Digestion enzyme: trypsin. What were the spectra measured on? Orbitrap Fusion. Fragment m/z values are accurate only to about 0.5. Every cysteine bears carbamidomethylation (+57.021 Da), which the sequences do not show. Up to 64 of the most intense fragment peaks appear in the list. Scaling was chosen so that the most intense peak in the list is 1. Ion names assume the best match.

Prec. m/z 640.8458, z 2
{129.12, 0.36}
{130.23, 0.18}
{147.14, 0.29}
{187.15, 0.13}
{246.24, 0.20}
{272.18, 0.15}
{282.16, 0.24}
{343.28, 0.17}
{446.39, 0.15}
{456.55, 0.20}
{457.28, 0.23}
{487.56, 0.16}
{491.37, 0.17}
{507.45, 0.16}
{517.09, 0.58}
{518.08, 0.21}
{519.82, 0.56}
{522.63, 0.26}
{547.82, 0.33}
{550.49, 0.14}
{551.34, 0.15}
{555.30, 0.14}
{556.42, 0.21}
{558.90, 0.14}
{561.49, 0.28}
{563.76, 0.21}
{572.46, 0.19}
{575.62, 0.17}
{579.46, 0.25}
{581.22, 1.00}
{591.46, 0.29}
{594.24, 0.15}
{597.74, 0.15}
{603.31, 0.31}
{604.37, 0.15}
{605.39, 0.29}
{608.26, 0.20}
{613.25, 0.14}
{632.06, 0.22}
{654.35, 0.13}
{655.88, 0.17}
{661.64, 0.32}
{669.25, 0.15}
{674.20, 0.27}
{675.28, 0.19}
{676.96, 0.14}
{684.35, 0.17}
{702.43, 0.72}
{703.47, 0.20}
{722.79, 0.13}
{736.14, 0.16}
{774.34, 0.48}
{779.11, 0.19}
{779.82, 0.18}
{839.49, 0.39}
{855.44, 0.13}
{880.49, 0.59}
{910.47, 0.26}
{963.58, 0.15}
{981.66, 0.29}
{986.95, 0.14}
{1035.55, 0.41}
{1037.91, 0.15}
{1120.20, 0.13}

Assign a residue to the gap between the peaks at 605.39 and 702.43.
The gap is 97.04, which matches proline (P), residue mass 97.05.

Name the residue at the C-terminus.
Lysine, symbol K.

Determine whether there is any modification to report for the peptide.
Negative.

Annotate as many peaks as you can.
y1+ +K 147.14 | y2+ +V 246.24 | y5+ +TEE 605.39 | y6+ +P 702.43 | y7+ +H 839.49 | y8+ +A 910.47 | y9+ +A 981.66 | y9++ 491.37 | y10++ +L 547.82 | y11++ +S 591.46 | b2+ +VS 187.15 | b6+ 579.46 | b10+ 1035.55 | y1-H2O+ 129.12 | y9-H2O+ 963.58 | b3-H2O+ 282.16 | a3+ 272.18 | a4+ 343.28 | a6+ 551.34 | parent-H2O++ 632.06 | y6+ iso1 703.47

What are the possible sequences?
VSLAAHPTEEVK
P(correct): 0.99